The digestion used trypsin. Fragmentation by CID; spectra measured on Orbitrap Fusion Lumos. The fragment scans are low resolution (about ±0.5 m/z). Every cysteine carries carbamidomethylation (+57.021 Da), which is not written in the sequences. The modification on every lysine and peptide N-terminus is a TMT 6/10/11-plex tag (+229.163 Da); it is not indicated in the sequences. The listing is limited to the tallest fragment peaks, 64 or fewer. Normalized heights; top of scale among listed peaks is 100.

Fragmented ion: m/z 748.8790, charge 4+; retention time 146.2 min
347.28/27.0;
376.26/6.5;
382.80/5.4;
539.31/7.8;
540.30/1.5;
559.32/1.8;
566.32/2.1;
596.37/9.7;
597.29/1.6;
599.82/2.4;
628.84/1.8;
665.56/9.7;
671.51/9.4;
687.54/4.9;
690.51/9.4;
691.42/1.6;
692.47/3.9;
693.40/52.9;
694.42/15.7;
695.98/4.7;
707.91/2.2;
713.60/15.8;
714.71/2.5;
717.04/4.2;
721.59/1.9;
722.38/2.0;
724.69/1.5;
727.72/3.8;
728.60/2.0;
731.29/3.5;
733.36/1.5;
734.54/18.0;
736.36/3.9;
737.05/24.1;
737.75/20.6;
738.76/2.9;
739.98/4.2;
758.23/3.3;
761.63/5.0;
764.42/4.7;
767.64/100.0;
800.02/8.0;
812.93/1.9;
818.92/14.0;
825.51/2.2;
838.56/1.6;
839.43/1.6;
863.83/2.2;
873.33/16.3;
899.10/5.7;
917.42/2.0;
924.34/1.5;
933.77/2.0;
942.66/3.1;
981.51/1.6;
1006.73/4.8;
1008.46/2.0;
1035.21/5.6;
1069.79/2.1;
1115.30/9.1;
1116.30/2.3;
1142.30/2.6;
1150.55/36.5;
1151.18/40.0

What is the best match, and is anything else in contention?
#1 INHCKFDEFFSQGCAPGYK (confidence 0.99)

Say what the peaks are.
y1 376.26; y2 539.31; y3 596.37; y4 693.40; y4 2+ 347.28; y5 764.42; y5 2+ 382.80; b7 2+ 687.54; b9 2+ 825.51; b10 2+ 899.10; b11 2+ 942.66; b12 2+ 1006.73; b12 3+ 671.51; b13 2+ 1035.21; b13 3+ 690.51; b14 2+ 1115.30; b15 2+ 1150.55; b15 3+ 767.64; b16 3+ 800.02; b17 3+ 818.92; b18 3+ 873.33; y11-H2O 2+ 737.05; b4-H2O 736.36; a3 566.32; y2 iso1 540.30; y3 iso1 597.29; y4 iso1 694.42

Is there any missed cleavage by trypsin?
Missed sites: 1, after K5.

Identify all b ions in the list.
b7, b9, b10, b11, b12, b13, b14, b15, b16, b17 and b18.